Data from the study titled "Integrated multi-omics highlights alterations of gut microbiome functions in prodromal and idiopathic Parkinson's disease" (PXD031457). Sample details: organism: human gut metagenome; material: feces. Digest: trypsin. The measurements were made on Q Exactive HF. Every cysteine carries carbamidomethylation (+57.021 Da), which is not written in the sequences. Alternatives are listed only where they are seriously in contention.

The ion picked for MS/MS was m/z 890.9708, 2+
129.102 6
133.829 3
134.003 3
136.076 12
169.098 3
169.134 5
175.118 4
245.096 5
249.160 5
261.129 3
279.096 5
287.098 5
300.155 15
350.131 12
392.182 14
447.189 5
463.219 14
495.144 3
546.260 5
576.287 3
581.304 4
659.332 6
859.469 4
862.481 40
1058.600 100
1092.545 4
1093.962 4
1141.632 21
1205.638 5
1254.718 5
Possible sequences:
* IYDALM(+15.99)PVPALSFATR (prob. 90%)
Mods: oxidation on M6
Elemental formula: C82H129N19O23S
Calculated monoisotopic mass: 1779.9229 Da
Precursor error: +2.3 ppm
Intensity explained: 80%
Bond coverage: 7 of 15
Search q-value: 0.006
Neutral mass: 1779.927 Da
Residues the ladder does not order: I1-D3, P7-V8, P9-L11, S12-T15
Fragment ions: Imm-Y = 136.076, int PA = 169.098, y1 = 175.118, int M(+15.99)P = 245.096, a2 = 249.160, int LM(+15.99) = 261.129, int YD = 279.096, int DAL = 300.155, b3 = 392.182, int DALM(+15.99) = 447.189, b4 = 463.219, y5 = 581.304, y8 = 862.481, y10 = 1058.600, y11-CH4SO = 1141.632, y11 = 1205.638, y12-CH4SO = 1254.718